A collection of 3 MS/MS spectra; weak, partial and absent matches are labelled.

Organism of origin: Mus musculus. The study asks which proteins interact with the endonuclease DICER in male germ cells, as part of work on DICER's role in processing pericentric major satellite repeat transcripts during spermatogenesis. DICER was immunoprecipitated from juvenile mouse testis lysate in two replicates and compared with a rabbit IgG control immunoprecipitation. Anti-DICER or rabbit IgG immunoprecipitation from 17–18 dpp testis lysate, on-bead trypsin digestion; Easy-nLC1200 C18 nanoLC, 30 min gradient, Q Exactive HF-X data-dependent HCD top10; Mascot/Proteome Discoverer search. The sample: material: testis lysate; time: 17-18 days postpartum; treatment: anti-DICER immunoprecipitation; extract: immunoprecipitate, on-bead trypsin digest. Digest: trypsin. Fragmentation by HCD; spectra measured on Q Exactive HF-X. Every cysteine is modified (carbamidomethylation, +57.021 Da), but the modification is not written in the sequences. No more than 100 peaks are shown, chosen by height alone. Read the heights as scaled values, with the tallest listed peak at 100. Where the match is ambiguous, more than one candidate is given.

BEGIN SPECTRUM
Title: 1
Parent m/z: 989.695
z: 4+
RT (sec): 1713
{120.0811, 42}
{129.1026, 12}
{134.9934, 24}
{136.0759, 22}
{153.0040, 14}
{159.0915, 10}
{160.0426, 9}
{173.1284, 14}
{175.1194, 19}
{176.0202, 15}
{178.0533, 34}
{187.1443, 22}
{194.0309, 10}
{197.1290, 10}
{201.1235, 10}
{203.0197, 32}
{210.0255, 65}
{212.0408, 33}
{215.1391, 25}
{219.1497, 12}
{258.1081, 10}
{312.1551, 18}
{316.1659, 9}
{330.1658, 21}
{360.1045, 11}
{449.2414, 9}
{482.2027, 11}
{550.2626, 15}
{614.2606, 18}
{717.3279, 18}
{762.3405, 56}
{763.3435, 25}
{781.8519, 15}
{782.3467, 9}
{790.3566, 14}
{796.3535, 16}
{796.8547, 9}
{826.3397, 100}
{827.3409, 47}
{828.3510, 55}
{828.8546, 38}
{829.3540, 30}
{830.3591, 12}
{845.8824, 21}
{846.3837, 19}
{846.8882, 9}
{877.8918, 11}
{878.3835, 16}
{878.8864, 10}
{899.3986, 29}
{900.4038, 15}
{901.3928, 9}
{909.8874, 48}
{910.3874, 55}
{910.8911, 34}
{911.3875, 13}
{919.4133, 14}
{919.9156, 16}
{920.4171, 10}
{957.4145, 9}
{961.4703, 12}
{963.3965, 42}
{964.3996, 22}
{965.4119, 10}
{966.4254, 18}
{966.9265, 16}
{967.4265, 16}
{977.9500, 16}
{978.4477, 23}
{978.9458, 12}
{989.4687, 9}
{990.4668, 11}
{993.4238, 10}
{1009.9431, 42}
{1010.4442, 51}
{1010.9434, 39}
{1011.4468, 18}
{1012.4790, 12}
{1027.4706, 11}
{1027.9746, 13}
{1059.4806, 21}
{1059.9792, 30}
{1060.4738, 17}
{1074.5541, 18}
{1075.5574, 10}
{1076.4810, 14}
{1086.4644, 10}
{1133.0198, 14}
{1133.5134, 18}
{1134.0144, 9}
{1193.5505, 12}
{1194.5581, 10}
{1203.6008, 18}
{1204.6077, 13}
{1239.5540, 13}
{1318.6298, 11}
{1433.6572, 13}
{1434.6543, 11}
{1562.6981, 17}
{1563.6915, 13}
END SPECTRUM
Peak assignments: 120.0811 [immonium F] | 136.0759 [immonium Y] | 173.1284 [internal SL-CO] | 175.1194 [y1] | 187.1443 [a2] | 197.1290 [b2-H2O] | 201.1235 [internal SL] | 215.1391 [b2] | 258.1081 [internal EQ] | 312.1551 [b3-H2O] | 330.1658 [b3] | 360.1045 [internal EDD] | 482.2027 [y7 2+] | 550.2626 [y4-CH4SO] | 614.2606 [y4] | 717.3279 [b13 2+] | 762.3405 [y6-CH4SO] | 763.3435 [y6-CH4SO 13C] | 781.8519 [b14 2+] | 782.3467 [b14 2+ 13C] | 796.3535 [y13-CH4SO 2+] | 796.8547 [y13-CH4SO 2+ 13C] | 826.3397 [y6] | 827.3409 [y6 13C] | 828.3510 [y13 2+] | 828.8546 [y13 2+ 13C] | 829.3540 [y13 2+ 13C2] | 845.8824 [b15 2+] | 846.3837 [b15 2+ 13C] | 846.8882 [b15 2+ 13C2] | 877.8918 [y14-CH4SO 2+] | 899.3986 [y7-CH4SO] | 900.4038 [y7-CH4SO 13C] | 909.8874 [y14 2+] | 910.3874 [y14 2+ 13C] | 910.8911 [y14 2+ 13C2] | 911.3875 [y14 2+ 13C3] | 919.4133 [b16 2+] | 919.9156 [b16 2+ 13C] | 920.4171 [b16 2+ 13C2] | 957.4145 [y15-H2O 2+] | 961.4703 [b9] | 963.3965 [y7] | 964.3996 [y7 13C] | 966.4254 [y15 2+] | 966.9265 [y15 2+ 13C] | 967.4265 [y15 2+ 13C2] | 977.9500 [y16-CH4SO 2+] | 978.4477 [y16-CH4SO 2+ 13C] | 978.9458 [y16-CH4SO 2+ 13C2] | 1009.9431 [y16 2+] | 1010.4442 [y16 2+ 13C] | 1010.9434 [y16 2+ 13C2] | 1011.4468 [y16 2+ 13C3] | 1012.4790 [b18 2+] | 1059.4806 [y17 2+] | 1059.9792 [y17 2+ 13C] | 1060.4738 [y17 2+ 13C2] | 1074.5541 [b10] | 1075.5574 [b10 13C] | 1076.4810 [y8] | 1133.0198 [y18 2+] | 1133.5134 [y18 2+ 13C] | 1134.0144 [y18 2+ 13C2] | 1203.6008 [b11] | 1204.6077 [b11 13C] | 1239.5540 [y9] | 1318.6298 [b12] | 1433.6572 [b13] | 1434.6543 [b13 13C] | 1562.6981 [b14] | 1563.6915 [b14 13C]
Assignment: LTDFGAARELEDDEQFVSLYGTEEYLHPDM(+15.99)YER as its M+1 isotope, firm, 99%
Theoretical neutral mass: 3953.7578 Da; Share of listed intensity explained: 78%

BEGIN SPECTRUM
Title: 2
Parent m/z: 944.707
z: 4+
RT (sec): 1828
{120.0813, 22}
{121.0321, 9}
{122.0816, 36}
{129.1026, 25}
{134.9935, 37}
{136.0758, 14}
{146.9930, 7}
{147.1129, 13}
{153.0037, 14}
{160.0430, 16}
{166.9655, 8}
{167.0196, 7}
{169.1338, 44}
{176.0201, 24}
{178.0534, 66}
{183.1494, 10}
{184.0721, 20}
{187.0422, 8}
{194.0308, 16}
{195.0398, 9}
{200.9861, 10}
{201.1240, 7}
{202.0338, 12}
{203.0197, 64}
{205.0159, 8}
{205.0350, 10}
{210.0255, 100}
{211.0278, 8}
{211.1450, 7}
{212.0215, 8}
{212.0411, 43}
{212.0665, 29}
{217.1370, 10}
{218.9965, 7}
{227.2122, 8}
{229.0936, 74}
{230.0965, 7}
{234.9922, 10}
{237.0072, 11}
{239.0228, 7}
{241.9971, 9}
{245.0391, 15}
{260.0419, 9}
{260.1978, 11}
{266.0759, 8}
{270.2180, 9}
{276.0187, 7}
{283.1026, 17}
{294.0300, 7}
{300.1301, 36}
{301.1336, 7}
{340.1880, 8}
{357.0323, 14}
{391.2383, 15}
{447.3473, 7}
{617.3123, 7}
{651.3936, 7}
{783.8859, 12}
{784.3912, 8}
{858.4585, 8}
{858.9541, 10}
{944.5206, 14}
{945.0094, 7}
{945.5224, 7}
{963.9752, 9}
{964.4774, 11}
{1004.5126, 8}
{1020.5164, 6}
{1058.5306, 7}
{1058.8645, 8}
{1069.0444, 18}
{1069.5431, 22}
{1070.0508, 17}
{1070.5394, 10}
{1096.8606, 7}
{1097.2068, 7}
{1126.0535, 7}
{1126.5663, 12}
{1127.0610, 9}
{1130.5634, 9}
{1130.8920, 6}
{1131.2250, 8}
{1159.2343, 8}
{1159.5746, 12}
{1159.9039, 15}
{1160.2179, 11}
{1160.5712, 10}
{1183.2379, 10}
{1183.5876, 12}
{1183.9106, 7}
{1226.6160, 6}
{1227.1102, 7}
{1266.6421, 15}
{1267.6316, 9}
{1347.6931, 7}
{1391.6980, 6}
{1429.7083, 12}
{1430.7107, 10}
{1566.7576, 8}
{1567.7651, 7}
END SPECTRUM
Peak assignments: 120.0813 [immonium F] | 129.1026 [y1-H2O] | 136.0758 [immonium Y] | 147.1129 [y1] | 212.0665 [b2-NH3] | 229.0936 [b2] | 230.0965 [b2 13C] | 260.1978 [y2] | 283.1026 [b3-NH3] | 300.1301 [b3] | 301.1336 [b3 13C] | 391.2383 [y3] | 651.3936 [y5] | 783.8859 [y13 2+] | 784.3912 [y13 2+ 13C] | 963.9752 [y17 2+] | 964.4774 [y17 2+ 13C] | 1020.5164 [y18 2+] | 1069.0444 [y19 2+] | 1069.5431 [y19 2+ 13C] | 1070.0508 [y19 2+ 13C2] | 1126.0535 [y20 2+] | 1159.2343 [y31 3+] | 1159.5746 [y31 3+ 13C] | 1159.9039 [y31 3+ 13C2] | 1266.6421 [y11] | 1347.6931 [y24 2+] | 1429.7083 [y12] | 1430.7107 [y12 13C] | 1566.7576 [y13] | 1567.7651 [y13 13C]
Assignment: NNASTDYDLSDKSINPLGGFVHYGEVTNDFIMLK as its M+1 isotope, tentative, 50% or NNASTDYDLSDKSIN(+0.98)PLGGFVHYGEVTNDFIMLK, speculative, 35%

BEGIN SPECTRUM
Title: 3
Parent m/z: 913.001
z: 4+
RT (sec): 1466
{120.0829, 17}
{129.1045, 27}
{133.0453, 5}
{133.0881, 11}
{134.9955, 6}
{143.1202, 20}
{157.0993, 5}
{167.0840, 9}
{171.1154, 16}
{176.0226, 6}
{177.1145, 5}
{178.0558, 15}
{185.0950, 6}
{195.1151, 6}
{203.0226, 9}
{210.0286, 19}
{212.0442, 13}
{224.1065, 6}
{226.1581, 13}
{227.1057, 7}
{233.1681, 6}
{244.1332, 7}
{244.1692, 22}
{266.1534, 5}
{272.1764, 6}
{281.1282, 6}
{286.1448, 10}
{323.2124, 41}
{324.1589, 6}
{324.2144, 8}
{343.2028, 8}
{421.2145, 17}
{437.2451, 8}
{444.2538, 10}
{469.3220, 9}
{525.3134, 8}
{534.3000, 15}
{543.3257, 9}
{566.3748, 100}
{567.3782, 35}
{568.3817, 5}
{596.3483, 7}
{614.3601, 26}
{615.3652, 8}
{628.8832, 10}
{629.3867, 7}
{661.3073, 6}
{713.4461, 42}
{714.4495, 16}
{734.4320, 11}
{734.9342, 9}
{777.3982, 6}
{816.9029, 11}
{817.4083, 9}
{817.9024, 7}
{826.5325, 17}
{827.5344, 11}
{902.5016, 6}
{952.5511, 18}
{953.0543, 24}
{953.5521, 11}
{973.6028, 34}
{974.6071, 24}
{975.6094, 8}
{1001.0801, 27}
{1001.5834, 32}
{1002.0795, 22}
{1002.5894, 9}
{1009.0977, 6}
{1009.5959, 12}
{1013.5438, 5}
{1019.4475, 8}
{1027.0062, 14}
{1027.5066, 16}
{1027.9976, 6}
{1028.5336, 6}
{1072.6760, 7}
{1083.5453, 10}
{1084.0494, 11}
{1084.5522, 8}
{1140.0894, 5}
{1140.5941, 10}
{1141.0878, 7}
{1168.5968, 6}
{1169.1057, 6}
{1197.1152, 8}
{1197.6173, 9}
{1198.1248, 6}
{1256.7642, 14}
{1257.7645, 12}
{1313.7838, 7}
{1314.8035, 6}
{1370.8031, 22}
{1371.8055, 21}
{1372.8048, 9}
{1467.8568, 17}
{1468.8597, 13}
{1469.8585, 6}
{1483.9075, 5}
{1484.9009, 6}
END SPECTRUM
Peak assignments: 120.0829 [immonium F] | 129.1045 [y1-H2O] | 133.0453 [immonium C(cam)] | 226.1581 [y2-H2O] | 244.1692 [y2] | 286.1448 [internal PST] | 323.2124 [internal PKP] | 324.2144 [internal PKP 13C] | 469.3220 [y4] | 566.3748 [y5] | 567.3782 [y5 13C] | 568.3817 [y5 13C2] | 628.8832 [y11 2+] | 629.3867 [y11 2+ 13C] | 713.4461 [y6] | 714.4495 [y6 13C] | 826.5325 [y7] | 827.5344 [y7 13C] | 973.6028 [y8] | 974.6071 [y8 13C] | 975.6094 [y8 13C2] | 1072.6760 [y9] | 1256.7642 [y11] | 1257.7645 [y11 13C] | 1313.7838 [b12] | 1370.8031 [b13] | 1371.8055 [b13 13C] | 1372.8048 [b13 13C2] | 1483.9075 [y14] | 1484.9009 [y14 13C]
Assignment: IEPRIPKPSTPPGSSCPPGN(-17.03)ILGGPSVFIFPPKPK, speculative, 25%